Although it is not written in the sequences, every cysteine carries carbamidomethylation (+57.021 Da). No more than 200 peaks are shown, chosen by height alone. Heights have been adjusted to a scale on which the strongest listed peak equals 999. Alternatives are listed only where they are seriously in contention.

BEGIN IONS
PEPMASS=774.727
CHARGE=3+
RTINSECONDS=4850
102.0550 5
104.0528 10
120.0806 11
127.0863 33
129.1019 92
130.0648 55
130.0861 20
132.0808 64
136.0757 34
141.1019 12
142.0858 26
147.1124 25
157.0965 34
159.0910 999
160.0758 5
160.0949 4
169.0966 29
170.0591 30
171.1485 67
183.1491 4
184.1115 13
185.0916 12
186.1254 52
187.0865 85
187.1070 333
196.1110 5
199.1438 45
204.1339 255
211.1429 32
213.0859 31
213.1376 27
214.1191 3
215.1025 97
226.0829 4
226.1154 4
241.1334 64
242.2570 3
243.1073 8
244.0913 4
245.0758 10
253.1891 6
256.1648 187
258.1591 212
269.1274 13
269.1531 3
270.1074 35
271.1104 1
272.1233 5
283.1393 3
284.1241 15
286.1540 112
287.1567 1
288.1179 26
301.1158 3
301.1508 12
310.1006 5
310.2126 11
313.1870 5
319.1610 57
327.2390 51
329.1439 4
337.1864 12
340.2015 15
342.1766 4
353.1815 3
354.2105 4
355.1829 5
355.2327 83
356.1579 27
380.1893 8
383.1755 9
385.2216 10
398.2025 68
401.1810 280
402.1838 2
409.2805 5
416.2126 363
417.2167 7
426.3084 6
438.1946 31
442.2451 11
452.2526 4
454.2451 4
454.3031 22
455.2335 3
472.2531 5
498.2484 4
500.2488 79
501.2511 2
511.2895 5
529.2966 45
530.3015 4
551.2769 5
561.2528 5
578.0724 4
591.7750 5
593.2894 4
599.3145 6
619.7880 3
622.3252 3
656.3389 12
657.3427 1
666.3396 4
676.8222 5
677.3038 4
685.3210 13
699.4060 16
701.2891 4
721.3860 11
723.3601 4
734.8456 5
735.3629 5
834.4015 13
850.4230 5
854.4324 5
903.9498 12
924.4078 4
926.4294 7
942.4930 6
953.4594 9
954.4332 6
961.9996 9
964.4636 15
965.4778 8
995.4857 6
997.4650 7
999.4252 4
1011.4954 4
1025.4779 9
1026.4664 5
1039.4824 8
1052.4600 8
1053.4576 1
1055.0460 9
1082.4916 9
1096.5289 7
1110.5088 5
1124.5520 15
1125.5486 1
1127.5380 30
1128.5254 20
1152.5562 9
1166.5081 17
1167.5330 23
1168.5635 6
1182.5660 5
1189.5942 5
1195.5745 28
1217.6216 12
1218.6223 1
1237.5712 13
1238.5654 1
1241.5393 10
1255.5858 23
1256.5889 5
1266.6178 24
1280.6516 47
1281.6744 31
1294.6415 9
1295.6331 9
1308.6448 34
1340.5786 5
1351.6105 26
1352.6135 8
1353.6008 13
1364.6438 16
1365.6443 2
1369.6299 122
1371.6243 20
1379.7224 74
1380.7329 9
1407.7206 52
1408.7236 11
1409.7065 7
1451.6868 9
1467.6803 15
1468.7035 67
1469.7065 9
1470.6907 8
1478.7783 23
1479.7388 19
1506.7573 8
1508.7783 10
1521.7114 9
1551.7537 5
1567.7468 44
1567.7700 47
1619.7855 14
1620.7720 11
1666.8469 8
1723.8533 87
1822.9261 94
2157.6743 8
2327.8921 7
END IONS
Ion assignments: 147.1124 [y1 +K], 204.1339 [y2 +G], 319.1610 [y3 +D], 416.2126 [y4 +P], 529.2966 [y5 +L], 699.4060 [y7 +GL], 850.4230 [y8 +E(na)], 964.4636 [y9 +N], 1127.5380 [y10 +Y], 1255.5858 [y11 +Q], 1369.6299 [y12 +N], 685.3210 [y12 2+], 1468.7035 [y13 +V], 734.8456 [y13 2+], 1567.7700 [y14 +V], 1666.8469 [y15 +V], 1723.8533 [y16 +G], 1822.9261 [y17 +V], 215.1025 [b2 +DV], 401.1810 [b3 +W], 500.2488 [b4 +V], 599.3145 [b5 +V], 656.3389 [b6 +G], 129.1019 [y1-H2O], 130.0861 [y1-NH3], 186.1254 [y2-H2O], 301.1508 [y3-H2O], 398.2025 [y4-H2O], 511.2895 [y5-H2O], 1110.5088 [y10-NH3], 1237.5712 [y11-H2O], 619.7880 [y11-NH3 2+], 1351.6105 [y12-H2O], 1451.6868 [y13-NH3], 383.1755 [b3-H2O], 187.1070 [a2], 472.2531 [a4], 157.0965 [int. VG], 171.1485 [int. VV-CO], 183.1491 [int. LP-CO], 185.0916 [int. PD-CO], 199.1438 [int. VV], 211.1429 [int. LP], 213.0859 [int. PD], 214.1191 [int. VN], 243.1073 [int. NQ], 256.1648 [int. VVG], 258.1591 [int. VW-CO], 270.1074 [int. PDG], 286.1540 [int. VW], 313.1870 [int. VVN], 342.1766 [int. VNQ], 355.2327 [int. VVGV], 385.2216 [int. VWV], 442.2451 [int. WVVG], 136.0757 [immonium Y], 159.0910 [immonium W], 160.0949 [immonium W isotope], 271.1104 [int. PDG isotope], 287.1567 [int. VW isotope], 402.1838 [b3 isotope], 417.2167 [y4 isotope], 501.2511 [b4 isotope], 530.3015 [y5 isotope], 657.3427 [b6 isotope], 1238.5654 [y11-H2O isotope], 1256.5889 [y11 isotope], 1352.6135 [y12-H2O isotope], 1469.7065 [y13 isotope]
Interpretation: DVWVVGVVVNQYNEGLLPDGK and a sodium ion in place of a proton (+21.982 Da), position not fixed by the fragments, probability 90%

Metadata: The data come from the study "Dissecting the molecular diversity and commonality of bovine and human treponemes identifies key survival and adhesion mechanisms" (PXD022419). Recorded for this sample: material: cell pellet. Digested with trypsin. The mass spectrometer used for acquisition was Q Exactive.